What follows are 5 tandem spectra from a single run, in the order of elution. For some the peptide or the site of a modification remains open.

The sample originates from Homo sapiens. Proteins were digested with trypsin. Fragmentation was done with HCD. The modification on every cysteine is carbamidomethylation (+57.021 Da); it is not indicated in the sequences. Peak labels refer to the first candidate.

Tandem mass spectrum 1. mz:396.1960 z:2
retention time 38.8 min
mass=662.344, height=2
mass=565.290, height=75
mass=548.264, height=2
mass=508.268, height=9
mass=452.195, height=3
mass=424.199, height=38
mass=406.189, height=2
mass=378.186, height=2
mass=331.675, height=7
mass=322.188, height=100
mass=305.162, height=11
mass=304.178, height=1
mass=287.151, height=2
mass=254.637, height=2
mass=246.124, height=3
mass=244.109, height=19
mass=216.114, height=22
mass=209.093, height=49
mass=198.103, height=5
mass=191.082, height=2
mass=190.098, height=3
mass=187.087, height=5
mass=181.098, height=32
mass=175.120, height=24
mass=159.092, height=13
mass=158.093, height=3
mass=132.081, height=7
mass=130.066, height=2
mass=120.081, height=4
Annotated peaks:
| m/z | ion |
|---|---|
| 175.120 | y1 +R |
| 322.188 | y2 +F |
| 508.268 | y3 +W |
| 565.290 | y4 +G |
| 662.344 | y5 +P |
| 331.675 | y5²⁺ |
| 158.093 | y1-NH3 |
| 304.178 | y2-H2O |
| 305.162 | y2-NH3 |
| 548.264 | y4-NH3 |
| 209.093 | b2-H2O |
| 452.195 | b4-H2O |
| 216.114 | int(GW-CO) |
| 244.109 | int(GW) |
| 120.081 | imm. F |
| 159.092 | imm. W |
Rank 1: EPGWFR 99%
Theoretical neutral mass: 790.3762 Da | Mass error: +1.5 ppm | Explained intensity: 77% | Bond coverage: 5 of 5 | Measured neutral mass: 790.377 Da

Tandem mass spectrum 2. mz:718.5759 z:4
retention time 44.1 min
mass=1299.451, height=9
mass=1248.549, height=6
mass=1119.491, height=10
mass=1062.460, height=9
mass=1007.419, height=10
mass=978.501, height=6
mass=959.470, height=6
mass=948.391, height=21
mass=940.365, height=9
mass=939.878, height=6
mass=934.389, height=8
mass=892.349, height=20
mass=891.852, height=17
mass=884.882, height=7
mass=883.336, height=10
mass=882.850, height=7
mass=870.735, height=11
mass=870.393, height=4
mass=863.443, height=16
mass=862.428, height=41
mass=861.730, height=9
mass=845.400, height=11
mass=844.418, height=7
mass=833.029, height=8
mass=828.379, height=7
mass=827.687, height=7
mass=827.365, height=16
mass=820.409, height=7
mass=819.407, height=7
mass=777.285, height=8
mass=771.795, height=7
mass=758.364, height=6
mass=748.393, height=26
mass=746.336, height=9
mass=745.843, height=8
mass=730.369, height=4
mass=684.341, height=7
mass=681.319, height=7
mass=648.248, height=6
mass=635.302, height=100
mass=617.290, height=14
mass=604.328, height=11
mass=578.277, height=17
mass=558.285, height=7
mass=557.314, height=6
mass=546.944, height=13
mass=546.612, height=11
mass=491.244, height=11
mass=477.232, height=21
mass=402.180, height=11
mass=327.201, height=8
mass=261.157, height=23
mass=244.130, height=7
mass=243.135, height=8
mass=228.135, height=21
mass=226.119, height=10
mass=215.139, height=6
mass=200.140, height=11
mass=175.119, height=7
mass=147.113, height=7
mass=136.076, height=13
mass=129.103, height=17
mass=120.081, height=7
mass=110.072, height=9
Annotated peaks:
| m/z | ion |
|---|---|
| 147.113 | y1 +K |
| 261.157 | y2 +N |
| 477.232 | y4 +SE |
| 578.277 | y5 +T |
| 635.302 | y6 +G |
| 748.393 | y7 +L |
| 862.428 | y8 +N |
| 402.180 | b3 +TYH |
| 648.248 | b5 +MD |
| 777.285 | b6 +E |
| 940.365 | b7 +Y |
| 1299.451 | b10 +DED |
| 891.852 | b15²⁺ |
| 948.391 | b16²⁺ +I |
| 827.687 | b22³⁺ |
| 129.103 | y1-H2O |
| 244.130 | y2-NH3 |
| 617.290 | y6-H2O |
| 730.369 | y7-H2O |
| 844.418 | y8-H2O |
| 845.400 | y8-NH3 |
| 882.850 | b15-H2O²⁺ |
| 883.336 | b15-NH3²⁺ |
| 939.878 | b16-NH3²⁺ |
| 200.140 | int(IN-CO) |
| 228.135 | int(IN) |
| 110.072 | imm. H |
| 136.076 | imm. Y |
| 892.349 | b15²⁺+i |
Rank 1: TYHMDEYDEDKNPSGIINLGTSENK via the M+1 peak 55%; or TYHMDEYDEDKN[+0.9840]PSGIINLGTSENK 35%
The 1 Da shift has two readings: isotope or deamidation.
Measured neutral mass: 2870.274 Da (M+1 peak)

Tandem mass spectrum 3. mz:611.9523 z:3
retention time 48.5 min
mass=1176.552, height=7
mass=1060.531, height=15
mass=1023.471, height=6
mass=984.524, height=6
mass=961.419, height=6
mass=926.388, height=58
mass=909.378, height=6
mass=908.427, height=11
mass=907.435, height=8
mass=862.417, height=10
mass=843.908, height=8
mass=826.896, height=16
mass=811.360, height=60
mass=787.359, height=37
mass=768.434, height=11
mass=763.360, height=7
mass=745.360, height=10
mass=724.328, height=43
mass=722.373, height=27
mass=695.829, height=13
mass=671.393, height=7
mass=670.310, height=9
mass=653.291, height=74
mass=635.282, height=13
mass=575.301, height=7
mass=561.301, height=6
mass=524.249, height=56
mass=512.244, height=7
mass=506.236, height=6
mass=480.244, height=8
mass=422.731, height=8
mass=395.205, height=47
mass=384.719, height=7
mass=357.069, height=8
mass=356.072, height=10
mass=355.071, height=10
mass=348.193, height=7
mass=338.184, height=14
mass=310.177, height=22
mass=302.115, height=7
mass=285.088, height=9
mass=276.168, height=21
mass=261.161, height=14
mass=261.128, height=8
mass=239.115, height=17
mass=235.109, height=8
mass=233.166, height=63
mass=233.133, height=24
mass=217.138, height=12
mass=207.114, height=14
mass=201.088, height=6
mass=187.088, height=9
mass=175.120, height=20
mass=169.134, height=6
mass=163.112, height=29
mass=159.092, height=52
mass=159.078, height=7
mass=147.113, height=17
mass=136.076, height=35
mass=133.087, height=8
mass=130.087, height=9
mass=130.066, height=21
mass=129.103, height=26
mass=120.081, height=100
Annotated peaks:
| m/z | ion |
|---|---|
| 175.120 | y1 +R |
| 338.184 | y2 +Y |
| 395.205 | y3 +G |
| 524.249 | y4 +E |
| 653.291 | y5 +E |
| 724.328 | y6 +A |
| 811.360 | y7 +S |
| 926.388 | y8 +D |
| 787.359 | y12²⁺ |
| 843.908 | y13²⁺ +I |
| 261.128 | b2 +M[+15.9949]I |
| 575.301 | b4 +KW |
| 722.373 | b5 +F |
| 1023.471 | b7 +WD |
| 512.244 | b7²⁺ |
| 506.236 | y4-H2O |
| 635.282 | y5-H2O |
| 233.133 | a2 |
| 159.078 | int(SA) |
| 201.088 | int(AE) |
| 302.115 | int(WD) |
| 120.081 | imm. F |
| 136.076 | imm. Y |
| 159.092 | imm. W |
Rank 1: M[+15.9949]IKWFWDSAEEGYR 90%
Theoretical neutral mass: 1832.8192 Da | Mass error: +8.6 ppm | Explained intensity: 59% | Bond coverage: 12 of 13 | Measured neutral mass: 1832.835 Da

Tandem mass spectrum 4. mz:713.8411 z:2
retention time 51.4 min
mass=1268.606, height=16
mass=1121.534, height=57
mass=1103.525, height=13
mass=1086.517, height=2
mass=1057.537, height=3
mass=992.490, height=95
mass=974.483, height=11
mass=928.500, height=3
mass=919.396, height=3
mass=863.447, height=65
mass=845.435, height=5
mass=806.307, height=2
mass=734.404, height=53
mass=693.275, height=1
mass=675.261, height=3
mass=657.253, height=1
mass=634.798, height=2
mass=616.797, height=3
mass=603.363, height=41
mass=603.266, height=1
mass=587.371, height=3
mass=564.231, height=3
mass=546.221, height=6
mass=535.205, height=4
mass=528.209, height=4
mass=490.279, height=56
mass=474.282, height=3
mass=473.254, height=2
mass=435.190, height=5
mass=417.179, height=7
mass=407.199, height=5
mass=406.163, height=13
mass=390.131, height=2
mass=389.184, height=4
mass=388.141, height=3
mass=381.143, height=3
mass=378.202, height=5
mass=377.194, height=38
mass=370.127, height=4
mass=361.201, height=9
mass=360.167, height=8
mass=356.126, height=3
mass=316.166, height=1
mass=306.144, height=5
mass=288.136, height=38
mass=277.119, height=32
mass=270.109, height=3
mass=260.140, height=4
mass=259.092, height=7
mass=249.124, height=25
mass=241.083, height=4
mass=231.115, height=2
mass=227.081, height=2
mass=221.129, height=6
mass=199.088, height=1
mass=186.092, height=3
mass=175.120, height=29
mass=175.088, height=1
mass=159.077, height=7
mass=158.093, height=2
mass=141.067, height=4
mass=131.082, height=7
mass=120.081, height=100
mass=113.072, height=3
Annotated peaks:
| m/z | ion |
|---|---|
| 175.120 | y1 +R |
| 377.194 | y2 +W[+15.9949] |
| 490.279 | y3 +L |
| 603.363 | y4 +L |
| 734.404 | y5 +M |
| 863.447 | y6 +E |
| 992.490 | y7 +E |
| 1121.534 | y8 +E |
| 1268.606 | y9 +F |
| 634.798 | y9²⁺ |
| 159.077 | b2 +GT |
| 306.144 | b3 +F |
| 435.190 | b4 +E |
| 564.231 | b5 +E |
| 693.275 | b6 +E |
| 158.093 | y1-NH3 |
| 360.167 | y2-NH3 |
| 473.254 | y3-NH3 |
| 845.435 | y6-H2O |
| 974.483 | y7-H2O |
| 1103.525 | y8-H2O |
| 141.067 | b2-H2O |
| 288.136 | b3-H2O |
| 417.179 | b4-H2O |
| 546.221 | b5-H2O |
| 675.261 | b6-H2O |
| 806.307 | b7-H2O |
| 919.396 | b8-H2O |
| 131.082 | a2 |
| 221.129 | int(TF-CO) |
| 231.115 | int(TF-H2O) |
| 241.083 | int(EE-H2O) |
| 249.124 | int(TF) |
| 259.092 | int(EE) |
| 277.119 | int(FE) |
| 316.166 | int(LW[+15.9949]) |
| 390.131 | int(EEM) |
| 406.163 | int(FEE) |
| 535.205 | int(FEEE) |
| 120.081 | imm. F |
Rank 1: GTFEEEMLLW[+15.9949]R 99%
Theoretical neutral mass: 1425.6599 Da | Mass error: +5.5 ppm | Explained intensity: 91% | Bond coverage: 9 of 10 | Measured neutral mass: 1425.668 Da

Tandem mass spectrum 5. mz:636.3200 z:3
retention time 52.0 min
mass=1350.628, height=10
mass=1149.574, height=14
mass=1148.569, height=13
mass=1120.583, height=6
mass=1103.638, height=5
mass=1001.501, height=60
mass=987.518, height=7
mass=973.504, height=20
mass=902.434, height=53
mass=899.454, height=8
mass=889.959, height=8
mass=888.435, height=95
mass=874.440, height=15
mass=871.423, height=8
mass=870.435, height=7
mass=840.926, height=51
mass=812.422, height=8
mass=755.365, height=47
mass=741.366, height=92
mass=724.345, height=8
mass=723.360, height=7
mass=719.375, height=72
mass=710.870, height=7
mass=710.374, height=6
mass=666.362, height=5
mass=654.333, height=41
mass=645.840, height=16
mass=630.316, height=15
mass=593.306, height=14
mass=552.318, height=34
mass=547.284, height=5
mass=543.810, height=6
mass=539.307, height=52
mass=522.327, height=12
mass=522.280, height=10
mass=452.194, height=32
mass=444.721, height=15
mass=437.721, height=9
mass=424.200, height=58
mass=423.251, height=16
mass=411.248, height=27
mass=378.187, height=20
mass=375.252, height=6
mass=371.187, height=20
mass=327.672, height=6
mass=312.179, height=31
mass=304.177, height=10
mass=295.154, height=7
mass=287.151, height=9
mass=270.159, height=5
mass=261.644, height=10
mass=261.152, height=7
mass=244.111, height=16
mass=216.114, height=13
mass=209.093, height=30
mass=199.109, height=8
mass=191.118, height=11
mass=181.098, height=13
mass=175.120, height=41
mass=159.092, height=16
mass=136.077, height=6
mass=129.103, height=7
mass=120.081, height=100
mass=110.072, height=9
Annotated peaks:
| m/z | ion |
|---|---|
| 175.120 | y1 +R |
| 312.179 | y2 +H |
| 411.248 | y3 +V |
| 539.307 | y4 +Q |
| 270.159 | y4²⁺ |
| 654.333 | y5 +D |
| 327.672 | y5²⁺ |
| 741.366 | y6 +S |
| 371.187 | y6²⁺ |
| 888.435 | y7 +F |
| 444.721 | y7²⁺ |
| 645.840 | y10²⁺ +RFV |
| 719.375 | y11²⁺ +F |
| 812.422 | y12²⁺ +W |
| 840.926 | y13²⁺ +G |
| 593.306 | y14³⁺ +P |
| 295.154 | y2-NH3 |
| 522.280 | y4-NH3 |
| 261.644 | y4-NH3²⁺ |
| 723.360 | y6-H2O |
| 724.345 | y6-NH3 |
| 710.374 | y11-H2O²⁺ |
| 209.093 | b2-H2O |
| 452.194 | b4-H2O |
| 755.365 | b6-H2O |
| 378.187 | b6-H2O²⁺ |
| 902.434 | b7-H2O |
| 1001.501 | b8-H2O |
| 1148.569 | b9-H2O |
| 1350.628 | b11-H2O |
| 199.109 | a2 |
| 630.316 | precursor-H2O³⁺ |
| 216.114 | int(GW-CO) |
| 244.111 | int(GW) |
| 304.177 | int(FR) |
| 547.284 | int(GWFR) |
| 110.072 | imm. H |
| 120.081 | imm. F |
| 159.092 | imm. W |
| 710.870 | y11-H2O²⁺+i |
| 1149.574 | b9-H2O+i |
Rank 1: EPGWFRFVFSDQVHR 99%
Theoretical neutral mass: 1905.9275 Da | Mass error: +5.6 ppm | Explained intensity: 80% | Bond coverage: 12 of 14 | Measured neutral mass: 1905.938 Da